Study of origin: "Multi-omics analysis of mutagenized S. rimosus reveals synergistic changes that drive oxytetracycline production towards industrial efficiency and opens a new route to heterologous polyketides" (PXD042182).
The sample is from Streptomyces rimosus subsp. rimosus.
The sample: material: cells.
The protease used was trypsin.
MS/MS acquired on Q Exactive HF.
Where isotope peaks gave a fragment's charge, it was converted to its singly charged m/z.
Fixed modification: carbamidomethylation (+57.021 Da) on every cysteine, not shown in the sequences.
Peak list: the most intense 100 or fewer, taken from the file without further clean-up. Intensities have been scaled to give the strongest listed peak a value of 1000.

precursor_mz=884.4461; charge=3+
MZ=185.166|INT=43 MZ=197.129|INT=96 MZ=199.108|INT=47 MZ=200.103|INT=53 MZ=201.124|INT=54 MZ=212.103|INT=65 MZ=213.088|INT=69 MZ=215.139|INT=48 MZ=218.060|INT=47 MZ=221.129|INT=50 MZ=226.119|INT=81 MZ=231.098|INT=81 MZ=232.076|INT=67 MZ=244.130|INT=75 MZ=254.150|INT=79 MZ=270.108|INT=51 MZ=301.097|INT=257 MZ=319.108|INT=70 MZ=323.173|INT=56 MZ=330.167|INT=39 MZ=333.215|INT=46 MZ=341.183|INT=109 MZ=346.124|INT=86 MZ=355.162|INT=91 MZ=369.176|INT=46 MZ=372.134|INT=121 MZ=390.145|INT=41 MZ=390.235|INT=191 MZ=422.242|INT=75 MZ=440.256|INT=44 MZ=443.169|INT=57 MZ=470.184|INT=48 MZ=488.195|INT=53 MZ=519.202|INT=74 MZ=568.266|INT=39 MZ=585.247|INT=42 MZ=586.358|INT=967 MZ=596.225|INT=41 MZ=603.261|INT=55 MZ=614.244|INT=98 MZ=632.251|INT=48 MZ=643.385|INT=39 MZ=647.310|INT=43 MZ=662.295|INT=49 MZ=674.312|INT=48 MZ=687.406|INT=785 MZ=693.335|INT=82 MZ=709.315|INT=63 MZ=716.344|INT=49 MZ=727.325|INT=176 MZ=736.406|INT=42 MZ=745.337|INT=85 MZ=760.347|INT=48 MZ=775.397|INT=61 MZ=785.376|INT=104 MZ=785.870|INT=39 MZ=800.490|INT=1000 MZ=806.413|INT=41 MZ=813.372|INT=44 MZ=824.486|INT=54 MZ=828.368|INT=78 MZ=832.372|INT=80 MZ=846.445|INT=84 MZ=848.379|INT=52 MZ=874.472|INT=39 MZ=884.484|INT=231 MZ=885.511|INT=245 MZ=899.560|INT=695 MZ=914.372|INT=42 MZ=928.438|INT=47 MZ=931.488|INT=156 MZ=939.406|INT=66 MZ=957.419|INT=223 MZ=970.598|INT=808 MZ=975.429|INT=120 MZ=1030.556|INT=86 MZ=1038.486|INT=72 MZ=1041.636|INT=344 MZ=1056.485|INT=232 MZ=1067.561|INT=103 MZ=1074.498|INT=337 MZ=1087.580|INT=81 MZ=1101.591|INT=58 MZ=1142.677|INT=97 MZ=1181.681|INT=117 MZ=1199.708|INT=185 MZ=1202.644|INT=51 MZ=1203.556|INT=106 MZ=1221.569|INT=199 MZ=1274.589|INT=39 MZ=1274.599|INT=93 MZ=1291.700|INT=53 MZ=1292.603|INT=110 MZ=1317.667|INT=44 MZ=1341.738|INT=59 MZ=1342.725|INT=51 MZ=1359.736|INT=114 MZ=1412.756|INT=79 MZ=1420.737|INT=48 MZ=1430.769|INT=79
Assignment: AATEDGSLTEVFACGTAAVITPVGSVK - 99%
Formula: C114H187N29O41S; Theoretical neutral mass: 2650.3160 Da; Mass error: +0.2 ppm; Share of listed intensity explained: 70%; Cleavages seen: 18 of 26; Protein's organism: Streptomyces rimosus; Residues whose order the peaks leave open: A1-T3, E4-D5, G6-S7, T9-E10, P22-V23, S25-K27
Fragment assignments: 333.215 is y3 +SVK | 390.235 is y4 +G | 586.358 is y6 +PV | 687.406 is y7 +T | 800.490 is y8 +I | 899.560 is y9 +V | 970.598 is y10 +A | 1041.636 is y11 +A | 1142.677 is y12 +T | 1199.708 is y13 +G | 1359.736 is y14 +C | 1430.769 is y15 +A | 244.130 is b3 +AAT | 488.195 is b5 +ED | 632.251 is b7 +GS | 745.337 is b8 +L | 975.429 is b10 +TE | 1074.498 is b11 +V | 1221.569 is b12 +F | 1292.603 is b13 +A | 1412.756 is y15-H2O | 226.119 is b3-H2O | 355.162 is b4-H2O | 614.244 is b7-H2O | 727.325 is b8-H2O | 828.368 is b9-H2O | 957.419 is b10-H2O | 1056.485 is b11-H2O | 1203.556 is b12-H2O | 1274.589 is b13-H2O | 197.129 is int. PV | 199.108 is int. TP | 201.124 is int. SL | 213.088 is int. TE-H2O | 215.139 is int. LT | 218.060 is int. CG | 231.098 is int. TE | 232.076 is int. AC | 254.150 is int. PVG | 301.097 is int. CGT-H2O | 319.108 is int. CGT | 330.167 is int. TEV | 341.183 is int. PVGS | 346.124 is int. TED | 390.145 is int. ACGT